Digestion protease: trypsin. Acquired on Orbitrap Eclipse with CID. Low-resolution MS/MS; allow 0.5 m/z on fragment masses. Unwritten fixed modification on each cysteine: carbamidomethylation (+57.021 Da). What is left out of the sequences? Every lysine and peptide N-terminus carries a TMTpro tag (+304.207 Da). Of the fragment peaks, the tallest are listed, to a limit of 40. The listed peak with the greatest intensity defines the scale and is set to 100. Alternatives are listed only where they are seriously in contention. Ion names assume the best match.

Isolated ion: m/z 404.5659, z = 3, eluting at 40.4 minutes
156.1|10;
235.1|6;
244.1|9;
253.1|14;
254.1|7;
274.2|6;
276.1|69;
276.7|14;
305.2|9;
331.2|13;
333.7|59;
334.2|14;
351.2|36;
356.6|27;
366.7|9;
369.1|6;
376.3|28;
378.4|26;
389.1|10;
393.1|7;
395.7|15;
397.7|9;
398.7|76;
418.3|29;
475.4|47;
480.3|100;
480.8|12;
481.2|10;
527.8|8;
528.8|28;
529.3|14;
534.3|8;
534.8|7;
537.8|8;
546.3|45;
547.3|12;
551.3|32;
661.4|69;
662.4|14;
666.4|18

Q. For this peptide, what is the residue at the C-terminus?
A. The residue is histidine (H).

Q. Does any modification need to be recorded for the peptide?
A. None.

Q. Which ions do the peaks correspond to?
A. 156.1 is y1, 235.1 is y2-H2O, 253.1 is y2, 276.1 is y5^2, 331.2 is b4^2, 333.7 is y6^2, 366.7 is b5^2, 369.1 is y7^2, 397.7 is y8^2, 398.7 is prec-H2O^3, 418.3 is b1, 475.4 is b2, 480.3 is y4 or b7^2, 528.8 is b8^2, 534.3 is y5-NH3, 546.3 is b3, 547.3 is b3 iso1, 551.3 is y5, 661.4 is b4, 662.4 is b4 iso1, 666.4 is y6

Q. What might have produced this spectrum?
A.
- LGADAARPH	confident, 99%

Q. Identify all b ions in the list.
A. b1, b2, b3, b4, b5 and b8.

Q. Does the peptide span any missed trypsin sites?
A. Missed cleavages: none.

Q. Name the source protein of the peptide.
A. Energy-dependent translational throttle protein EttA (ettA, A0A291Q8M3), residues 536 to 544.

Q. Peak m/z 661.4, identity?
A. The m/z 661.4 peak is b4, meaning the first 4 residues (LGAD), charge 1+.